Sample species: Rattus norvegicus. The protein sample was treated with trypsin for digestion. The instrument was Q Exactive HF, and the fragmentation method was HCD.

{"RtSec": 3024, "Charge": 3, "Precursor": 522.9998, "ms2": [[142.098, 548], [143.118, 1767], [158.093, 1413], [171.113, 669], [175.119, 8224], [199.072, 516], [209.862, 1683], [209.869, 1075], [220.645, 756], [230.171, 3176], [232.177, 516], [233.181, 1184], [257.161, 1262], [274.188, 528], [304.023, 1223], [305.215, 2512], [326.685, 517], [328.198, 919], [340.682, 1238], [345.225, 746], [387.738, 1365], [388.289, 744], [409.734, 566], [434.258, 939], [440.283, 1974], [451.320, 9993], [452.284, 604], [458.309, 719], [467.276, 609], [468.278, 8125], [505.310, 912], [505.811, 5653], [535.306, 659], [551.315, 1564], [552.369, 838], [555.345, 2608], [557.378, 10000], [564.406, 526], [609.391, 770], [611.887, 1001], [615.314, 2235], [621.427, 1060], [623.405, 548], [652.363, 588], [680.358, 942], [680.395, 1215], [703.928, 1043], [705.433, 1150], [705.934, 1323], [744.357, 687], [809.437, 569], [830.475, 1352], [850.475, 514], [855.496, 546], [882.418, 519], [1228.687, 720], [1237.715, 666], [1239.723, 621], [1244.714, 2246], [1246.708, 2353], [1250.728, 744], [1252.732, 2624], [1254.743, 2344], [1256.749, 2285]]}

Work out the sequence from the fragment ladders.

Precursor m/z = 522.9998, charge = 3+, neutral mass = 1565.978 Da.

With water plus a proton (19.018) as the starting point, the y ladder from the C-terminus reads:
y1 175.119: +156.101 = R
y2 274.188: +99.069 = V
y3 345.225: +71.037 = A
y4 458.309: +113.084 = L/I
y5 557.378: +99.069 = V
y 830.475: +273.097 = perhaps C(+57.02) + L/I, or S + W (order unknown)
From the last y ion to the whole peptide (MH+): 736.51 = K(+304.21) with the terminal +304.21

What the steps support is [+304.2071]-K[+304.2071]<gap 273.097>VLAVR; they leave the rest open. Any L could be I.

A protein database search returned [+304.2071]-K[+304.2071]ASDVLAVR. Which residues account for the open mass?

ASD accounts for the 273.097 gap (calc. 273.096).
Total: 1565.975 Da calculated, 1565.978 Da from the precursor.

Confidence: 0.99
Assigned peaks: {"y1": 175.119, "y2": 274.188, "y3": 345.225, "y4": 458.309, "y5": 557.378, "y8": 830.475, "b4++": 505.811, "b5++": 555.345, "b6++": 611.887, "y1-NH3": 158.093, "y2-NH3": 257.161, "y3-NH3": 328.198, "whole tag": 305.215}